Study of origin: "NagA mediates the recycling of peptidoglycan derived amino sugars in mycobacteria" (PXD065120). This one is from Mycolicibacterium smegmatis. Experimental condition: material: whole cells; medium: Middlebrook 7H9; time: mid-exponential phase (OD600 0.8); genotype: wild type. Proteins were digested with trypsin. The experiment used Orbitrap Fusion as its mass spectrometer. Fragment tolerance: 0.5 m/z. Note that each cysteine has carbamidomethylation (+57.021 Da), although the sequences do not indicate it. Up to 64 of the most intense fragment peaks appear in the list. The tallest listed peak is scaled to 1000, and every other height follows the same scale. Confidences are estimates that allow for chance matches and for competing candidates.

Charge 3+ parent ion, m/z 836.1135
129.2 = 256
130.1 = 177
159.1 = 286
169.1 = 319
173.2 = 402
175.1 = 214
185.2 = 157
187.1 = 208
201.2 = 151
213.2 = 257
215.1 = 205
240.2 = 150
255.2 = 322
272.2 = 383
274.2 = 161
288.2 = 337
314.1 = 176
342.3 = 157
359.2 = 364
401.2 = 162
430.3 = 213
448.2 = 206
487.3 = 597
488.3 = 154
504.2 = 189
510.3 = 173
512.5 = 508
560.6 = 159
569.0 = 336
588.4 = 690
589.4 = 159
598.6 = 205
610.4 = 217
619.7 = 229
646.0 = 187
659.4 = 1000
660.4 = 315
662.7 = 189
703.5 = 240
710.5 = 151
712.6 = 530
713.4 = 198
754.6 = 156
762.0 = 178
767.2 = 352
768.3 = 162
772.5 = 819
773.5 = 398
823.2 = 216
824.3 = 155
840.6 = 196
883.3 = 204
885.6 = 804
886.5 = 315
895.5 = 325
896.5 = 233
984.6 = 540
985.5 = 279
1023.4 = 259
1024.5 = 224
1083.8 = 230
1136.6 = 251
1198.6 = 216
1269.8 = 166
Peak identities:
mz,ion
175.1,y1
272.2,y2
359.2,y3
430.3,y4
487.3,y5
588.4,y6
659.4,y7
772.5,y8
885.6,y9
984.6,y10
1083.8,y11
1198.6,y12
1269.8,y13
201.2,b2
510.3,b5
895.5,b9
448.2,b9 2+
1023.4,b10
512.5,b10 2+
1136.6,b11
569.0,b11 2+
619.7,b12 2+
712.6,b14 2+
762.0,b15 2+
342.3,y3-NH3
240.2,b3-H2O
610.4,b12-H2O 2+
646.0,b13-H2O 2+
703.5,b14-H2O 2+
173.2,a2
488.3,y5 13C
589.4,y6 13C
660.4,y7 13C
773.5,y8 13C
886.5,y9 13C
896.5,b9 13C
985.5,y10 13C
Proposed sequence: VTGHDGTVQQLTADVVLIATGASPR
Probability correct: 0.99
Other contenders: nothing close
Chemical formula: C107H180N32O37; Error: -0.0 ppm; Bond coverage: 18 of 24; Observed mass: 2505.319 Da; Residues whose order the peaks leave open: V1-T2, G3-D5, G6-Q9